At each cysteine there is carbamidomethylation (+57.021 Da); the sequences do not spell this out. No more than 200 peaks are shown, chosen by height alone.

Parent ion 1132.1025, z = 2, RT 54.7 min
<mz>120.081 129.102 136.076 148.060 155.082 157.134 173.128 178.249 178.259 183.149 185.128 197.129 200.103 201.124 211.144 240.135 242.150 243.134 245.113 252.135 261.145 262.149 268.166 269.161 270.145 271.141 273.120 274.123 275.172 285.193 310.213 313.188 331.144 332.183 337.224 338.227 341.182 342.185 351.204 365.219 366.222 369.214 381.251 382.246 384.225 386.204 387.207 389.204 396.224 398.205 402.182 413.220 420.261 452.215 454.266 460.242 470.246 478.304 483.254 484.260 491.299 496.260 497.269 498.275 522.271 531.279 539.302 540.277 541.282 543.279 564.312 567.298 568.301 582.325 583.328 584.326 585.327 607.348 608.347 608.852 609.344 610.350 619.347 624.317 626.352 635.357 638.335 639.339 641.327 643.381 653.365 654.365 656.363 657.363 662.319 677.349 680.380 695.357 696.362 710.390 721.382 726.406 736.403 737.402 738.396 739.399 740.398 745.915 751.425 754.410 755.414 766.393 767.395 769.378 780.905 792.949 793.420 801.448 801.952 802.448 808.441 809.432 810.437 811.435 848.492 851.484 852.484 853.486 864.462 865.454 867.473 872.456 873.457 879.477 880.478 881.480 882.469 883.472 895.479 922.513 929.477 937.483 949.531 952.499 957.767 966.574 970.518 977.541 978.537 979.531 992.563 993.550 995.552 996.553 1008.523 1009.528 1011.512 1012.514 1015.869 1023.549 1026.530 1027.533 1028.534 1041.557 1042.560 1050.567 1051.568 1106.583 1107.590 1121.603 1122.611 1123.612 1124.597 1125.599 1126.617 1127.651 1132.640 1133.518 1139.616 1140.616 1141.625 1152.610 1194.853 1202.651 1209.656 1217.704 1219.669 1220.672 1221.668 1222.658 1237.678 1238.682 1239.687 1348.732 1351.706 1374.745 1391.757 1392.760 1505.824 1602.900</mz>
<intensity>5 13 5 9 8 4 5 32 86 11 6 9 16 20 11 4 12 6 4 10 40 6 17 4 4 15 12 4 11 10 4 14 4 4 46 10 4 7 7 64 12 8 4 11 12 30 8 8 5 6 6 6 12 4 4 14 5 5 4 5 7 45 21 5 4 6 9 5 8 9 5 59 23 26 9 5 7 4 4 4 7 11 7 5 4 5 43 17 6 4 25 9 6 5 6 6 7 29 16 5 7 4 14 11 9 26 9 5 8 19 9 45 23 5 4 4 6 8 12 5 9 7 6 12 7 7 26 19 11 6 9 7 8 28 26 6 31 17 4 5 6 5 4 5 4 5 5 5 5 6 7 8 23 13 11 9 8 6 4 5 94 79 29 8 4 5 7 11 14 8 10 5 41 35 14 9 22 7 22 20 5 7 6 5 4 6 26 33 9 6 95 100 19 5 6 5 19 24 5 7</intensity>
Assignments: 148.060 y1+, 261.145 y2+, 332.183 y3+, 389.204 y4+, 460.242 y5+, 531.279 y6+, 662.319 y7+, 872.456 y9+, 929.477 y10+, 1026.530 y11+, 1139.616 y12+, 201.124 b2+, 386.204 b4+, 483.254 b5+, 582.325 b6+, 653.365 b7+, 754.410 b8+, 811.435 b9+, 882.469 b10+, 995.552 b11+, 1124.597 b12+, 1237.678 b13+, 1391.757 b15+, 243.134 y2-H2O+, 1008.523 y11-H2O+, 1121.603 y12-H2O+, 240.135 b3-H2O+, 564.312 b6-H2O+, 635.357 b7-H2O+, 736.403 b8-H2O+, 793.420 b9-H2O+, 864.462 b10-H2O+, 977.541 b11-H2O+, 1106.583 b12-H2O+, 1219.669 b13-H2O+, 173.128 a2+, 200.103 AAG internal, 242.150 GAL internal, 252.135 PGP internal, 268.166 PVA internal, 271.141 AAGA internal, 273.120 SGQ internal, 274.123 MAA internal, 313.188 AGAL internal, 331.144 MAAG internal, 342.185 PLM internal, 365.219 LPGP internal, 369.214 PVAT internal, 387.207 LMAA internal, 396.224 QPVA internal, 413.220 PLMA internal, 484.260 PLMAA internal, 496.260 PGPLM internal, 541.282 PLMAAG internal, 567.298 PGPLMA internal, 262.149 y2+ 13C, 366.222 LPGP internal 13C, 568.301 PGPLMA internal 13C, 583.328 b6+ 13C, 584.326 b6+ 13C2, 654.365 b7+ 13C, 737.402 b8-H2O+ 13C, 755.414 b8+ 13C, 883.472 b10+ 13C, 978.537 b11-H2O+ 13C, 996.553 b11+ 13C, 1009.528 y11-H2O+ 13C, 1027.533 y11+ 13C, 1028.534 y11+ 13C2, 1107.590 b12-H2O+ 13C, 1122.611 y12-H2O+ 13C, 1123.612 y12-H2O+ 13C2, 1125.599 b12+ 13C, 1140.616 y12+ 13C, 1141.625 y12+ 13C2, 1220.672 b13-H2O+ 13C, 1221.668 b13-H2O+ 13C2, 1238.682 b13+ 13C, 1239.687 b13+ 13C2, 1392.760 b15+ 13C
Call: LSGQPVATGALELPGPLMAAGALE (99%)
Elemental formula: C100H167N25O32S | Calculated mass: 2262.1930 Da | Precursor mass error: -1.1 ppm | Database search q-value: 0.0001 | Source protein: Protein SON (SON, P18583) | Residues: 584-607 | Species: Homo sapiens | Precursor neutral mass: 2262.190 Da | Residues the ladder does not order: L1-S2, G3-Q4, P16-L17

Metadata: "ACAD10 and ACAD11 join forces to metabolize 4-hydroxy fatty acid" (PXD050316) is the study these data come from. Species: Homo sapiens. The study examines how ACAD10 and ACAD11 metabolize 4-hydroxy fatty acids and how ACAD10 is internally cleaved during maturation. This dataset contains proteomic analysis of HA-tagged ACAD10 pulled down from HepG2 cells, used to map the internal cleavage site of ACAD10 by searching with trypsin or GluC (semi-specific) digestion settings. Sample conditions: material: cell lysate affinity pull-down; extract: anti-HA pull-down. Proteins were subjected to digestion with Glu-C. Mass spectrometer Orbitrap Fusion Lumos, fragmentation HCD.